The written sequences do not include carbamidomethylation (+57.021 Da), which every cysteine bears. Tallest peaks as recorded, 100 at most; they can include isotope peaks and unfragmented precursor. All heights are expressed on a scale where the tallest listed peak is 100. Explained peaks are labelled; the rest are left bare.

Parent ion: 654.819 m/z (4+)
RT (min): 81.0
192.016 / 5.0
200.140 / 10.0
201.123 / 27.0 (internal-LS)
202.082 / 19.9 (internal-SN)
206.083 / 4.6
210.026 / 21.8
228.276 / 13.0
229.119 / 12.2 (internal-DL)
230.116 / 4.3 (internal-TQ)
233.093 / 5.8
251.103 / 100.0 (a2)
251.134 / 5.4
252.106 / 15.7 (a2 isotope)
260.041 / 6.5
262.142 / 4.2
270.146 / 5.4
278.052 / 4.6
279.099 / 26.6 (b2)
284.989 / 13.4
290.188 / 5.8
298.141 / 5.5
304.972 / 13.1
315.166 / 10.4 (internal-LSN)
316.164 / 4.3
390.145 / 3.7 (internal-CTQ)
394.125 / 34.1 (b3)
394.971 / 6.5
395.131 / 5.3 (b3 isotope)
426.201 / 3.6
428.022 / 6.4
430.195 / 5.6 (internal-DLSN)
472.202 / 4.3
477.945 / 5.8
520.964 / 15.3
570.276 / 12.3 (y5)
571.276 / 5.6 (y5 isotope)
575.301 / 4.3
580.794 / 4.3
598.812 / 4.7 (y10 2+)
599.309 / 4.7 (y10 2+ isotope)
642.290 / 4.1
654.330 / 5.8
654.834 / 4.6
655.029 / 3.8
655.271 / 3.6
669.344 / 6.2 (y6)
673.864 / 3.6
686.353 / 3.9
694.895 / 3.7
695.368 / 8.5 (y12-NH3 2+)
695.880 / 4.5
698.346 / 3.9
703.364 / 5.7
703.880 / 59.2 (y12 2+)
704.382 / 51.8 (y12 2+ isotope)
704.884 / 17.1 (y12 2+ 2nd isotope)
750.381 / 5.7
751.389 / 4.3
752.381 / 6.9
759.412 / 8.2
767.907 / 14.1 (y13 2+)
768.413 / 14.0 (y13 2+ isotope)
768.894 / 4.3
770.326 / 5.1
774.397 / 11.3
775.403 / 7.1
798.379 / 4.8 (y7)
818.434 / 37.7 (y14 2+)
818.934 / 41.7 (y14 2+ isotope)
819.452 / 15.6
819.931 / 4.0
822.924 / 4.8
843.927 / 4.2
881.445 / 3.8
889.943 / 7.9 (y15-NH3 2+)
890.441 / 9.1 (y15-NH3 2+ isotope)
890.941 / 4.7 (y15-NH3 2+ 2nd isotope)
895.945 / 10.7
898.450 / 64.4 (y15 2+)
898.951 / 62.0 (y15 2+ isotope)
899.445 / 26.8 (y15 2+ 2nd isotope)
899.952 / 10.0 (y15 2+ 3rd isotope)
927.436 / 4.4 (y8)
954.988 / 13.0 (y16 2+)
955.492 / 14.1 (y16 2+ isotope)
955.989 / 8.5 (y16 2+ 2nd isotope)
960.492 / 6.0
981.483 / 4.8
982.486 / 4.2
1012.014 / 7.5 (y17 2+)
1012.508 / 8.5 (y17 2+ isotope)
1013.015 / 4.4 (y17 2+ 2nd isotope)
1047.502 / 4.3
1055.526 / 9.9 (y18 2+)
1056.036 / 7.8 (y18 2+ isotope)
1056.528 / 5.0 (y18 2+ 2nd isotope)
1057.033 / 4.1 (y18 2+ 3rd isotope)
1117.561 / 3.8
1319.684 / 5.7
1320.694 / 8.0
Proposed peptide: DYDLSNICTQPIRIEEVSGNHR
Match probability: 99%
Modifications: only the fixed ones; Calculated monoisotopic mass: 2615.2398 Da; Share of listed intensity explained: 70%; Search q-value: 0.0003; Residues whose order the peaks leave open: D1-Y2, P11-I12, R13-I14, S18-R22

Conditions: The sample derives from Temnothorax nylanderi. Proteins were subjected to digestion with trypsin. Fragmentation by HCD; spectra measured on Q Exactive HF.